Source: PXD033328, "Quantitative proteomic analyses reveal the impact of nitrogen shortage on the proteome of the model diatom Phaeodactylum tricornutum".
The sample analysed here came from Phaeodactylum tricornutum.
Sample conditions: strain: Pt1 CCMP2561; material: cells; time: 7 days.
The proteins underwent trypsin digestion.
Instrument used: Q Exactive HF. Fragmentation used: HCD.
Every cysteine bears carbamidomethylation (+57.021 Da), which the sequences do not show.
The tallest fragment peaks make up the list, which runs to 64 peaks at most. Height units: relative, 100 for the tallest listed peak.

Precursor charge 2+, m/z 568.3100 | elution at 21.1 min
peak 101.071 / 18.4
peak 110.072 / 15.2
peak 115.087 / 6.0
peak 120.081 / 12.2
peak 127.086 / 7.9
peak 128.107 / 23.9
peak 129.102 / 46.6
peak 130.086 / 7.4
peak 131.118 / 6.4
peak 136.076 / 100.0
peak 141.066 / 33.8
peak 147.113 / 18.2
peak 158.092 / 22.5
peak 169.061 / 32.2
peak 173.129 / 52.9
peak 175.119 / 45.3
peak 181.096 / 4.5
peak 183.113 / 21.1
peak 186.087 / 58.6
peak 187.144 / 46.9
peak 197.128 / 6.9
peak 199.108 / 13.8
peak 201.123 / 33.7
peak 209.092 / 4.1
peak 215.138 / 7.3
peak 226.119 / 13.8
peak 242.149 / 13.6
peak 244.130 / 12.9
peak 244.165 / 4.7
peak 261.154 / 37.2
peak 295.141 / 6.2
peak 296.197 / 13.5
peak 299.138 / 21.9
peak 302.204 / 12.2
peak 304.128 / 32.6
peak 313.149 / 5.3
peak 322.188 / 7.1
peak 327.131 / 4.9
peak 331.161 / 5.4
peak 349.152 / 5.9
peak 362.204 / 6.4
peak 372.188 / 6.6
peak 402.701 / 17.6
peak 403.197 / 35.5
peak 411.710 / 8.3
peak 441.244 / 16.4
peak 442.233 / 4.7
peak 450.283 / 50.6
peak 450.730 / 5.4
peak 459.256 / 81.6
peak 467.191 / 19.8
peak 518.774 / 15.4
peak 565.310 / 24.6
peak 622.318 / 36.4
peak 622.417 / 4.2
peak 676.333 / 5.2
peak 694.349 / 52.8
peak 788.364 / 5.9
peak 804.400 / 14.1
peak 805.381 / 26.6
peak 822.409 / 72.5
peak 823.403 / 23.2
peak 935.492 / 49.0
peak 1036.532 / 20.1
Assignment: VTLQEDKFR 0.99
Molecular formula: C50H82N14O16
Error: +1.9 ppm
Bonds covered: 8 of 8
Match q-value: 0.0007
Protein: Uncharacterized protein (PTTT1_LOCUS765, A0A8J9WZ54)
Position in protein: 89-97
Residues whose order the peaks leave open: none
Explained peaks:
m/z 101.071: immonium Q
m/z 120.081: immonium F
m/z 158.092: y1-17
m/z 173.129: a2
m/z 175.119: y1
m/z 183.113: b2-18
m/z 187.144: int. TL-28
m/z 197.128: int. TL-18
m/z 201.123: b2
m/z 215.138: int. TL
m/z 242.149: int. LQ
m/z 244.130: int. DK
m/z 296.197: b3-18
m/z 322.188: y2
m/z 402.701: y6-18^2+
m/z 403.197: y6-17^2+
m/z 411.710: y6^2+
m/z 450.283: y3
m/z 518.774: y8^2+
m/z 565.310: y4
m/z 676.333: y5-18
m/z 694.349: y5
m/z 804.400: y6-18
m/z 805.381: y6-17
m/z 822.409: y6
m/z 935.492: y7
m/z 1036.532: y8
Probable co-eluting peptide: ANYYYPTNK (2+), giving y1 147.113, b2 186.087, y2 261.154, b3 349.152, y3 362.204, y4 459.256, y5 622.318